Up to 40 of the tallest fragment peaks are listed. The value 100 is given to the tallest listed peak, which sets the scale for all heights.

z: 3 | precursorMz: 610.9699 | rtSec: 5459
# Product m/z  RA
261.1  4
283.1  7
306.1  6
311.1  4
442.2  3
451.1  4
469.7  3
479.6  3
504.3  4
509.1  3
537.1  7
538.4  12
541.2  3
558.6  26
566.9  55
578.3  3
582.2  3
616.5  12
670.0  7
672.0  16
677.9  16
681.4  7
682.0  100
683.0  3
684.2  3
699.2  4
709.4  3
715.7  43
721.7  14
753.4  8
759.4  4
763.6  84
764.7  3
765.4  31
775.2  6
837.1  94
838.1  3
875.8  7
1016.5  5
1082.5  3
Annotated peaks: b_3 306.1 | b_4-H2O 451.1 | b_9-H2O(2+) 469.7 | y_10(2+) or b_15(3+) 538.4 | y_15(3+) or y_11-NH3(2+) 558.6 | y_11(2+) 566.9 | y_12(2+) 616.5 | y_13(2+) 682.0 | b_6 699.2 | y_14(2+) 763.6 | y_15(2+) 837.1
First choice: SAFYMVGSIDDAVKKAE
Probability correct: 0.90
PTMs: none | Molecular formula: C81H127N19O27S | Precursor mass error: +0.5 ppm | Explained intensity: 64% | Cleavages seen: 5 of 16 | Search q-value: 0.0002 | Protein: ATP synthase subunit beta, mitochondrial (atp2, P22068) | Location: 501-517 | Taxon: Schizosaccharomyces pombe

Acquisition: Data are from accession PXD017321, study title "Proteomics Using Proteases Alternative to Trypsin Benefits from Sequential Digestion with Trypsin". Sample organism: Schizosaccharomyces pombe OY26. Conditions of this sample: strain: oy26; material: whole cell lysate; extract: in-gel digest with GluC. Protease: Glu-C. Data were collected with CID fragmentation on LTQ Orbitrap Elite. The fragment scans are low resolution (about ±0.5 m/z).